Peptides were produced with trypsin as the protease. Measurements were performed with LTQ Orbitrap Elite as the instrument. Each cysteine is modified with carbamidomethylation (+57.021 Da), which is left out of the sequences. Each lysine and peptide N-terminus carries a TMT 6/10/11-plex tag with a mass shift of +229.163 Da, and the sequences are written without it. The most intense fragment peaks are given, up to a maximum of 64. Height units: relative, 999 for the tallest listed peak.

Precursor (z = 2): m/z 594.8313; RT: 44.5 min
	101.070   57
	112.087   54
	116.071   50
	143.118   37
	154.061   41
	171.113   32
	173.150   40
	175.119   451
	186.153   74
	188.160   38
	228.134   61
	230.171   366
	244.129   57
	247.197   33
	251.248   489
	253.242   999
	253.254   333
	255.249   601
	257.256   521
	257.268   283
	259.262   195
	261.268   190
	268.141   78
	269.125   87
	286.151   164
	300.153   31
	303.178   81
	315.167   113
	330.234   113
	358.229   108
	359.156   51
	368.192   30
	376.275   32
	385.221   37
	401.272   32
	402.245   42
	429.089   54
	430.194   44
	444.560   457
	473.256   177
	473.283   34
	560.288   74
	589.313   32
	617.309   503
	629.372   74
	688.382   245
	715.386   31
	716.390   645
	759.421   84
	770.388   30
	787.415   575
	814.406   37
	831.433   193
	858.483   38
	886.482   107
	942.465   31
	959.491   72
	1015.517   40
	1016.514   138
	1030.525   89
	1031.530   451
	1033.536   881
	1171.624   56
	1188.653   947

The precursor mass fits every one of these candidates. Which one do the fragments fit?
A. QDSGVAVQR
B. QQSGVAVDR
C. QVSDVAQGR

A, that is, QDSGVAVQR. Looking at matched b and y ions, we get 12 for A, 3 for B and 3 for C.

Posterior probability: 0.99
Peak annotations:
* 1188.653 = prec
* 787.415 = b6
* 617.309 = b4
* 175.119 = y1
* 230.171 = tag ion
* 831.433 = y8
* 473.256 = b2
* 286.151 = y2-NH3
* 315.167 = internal SGVA
* 330.234 = a1
* 358.229 = b1
* 886.482 = b7
* 759.421 = a6
* 303.178 = y2
* 560.288 = b3
* 629.372 = y6
* 228.134 = internal GVA
* 101.070 = immonium Q
* 244.129 = internal SGV
* 112.087 = immonium R-NH3
* 359.156 = internal DSGV
* 402.245 = y3
* 858.483 = a7
* 385.221 = y3-NH3
* 814.406 = y8-NH3
* 473.283 = y4
* 589.313 = a4
* 770.388 = b6-NH3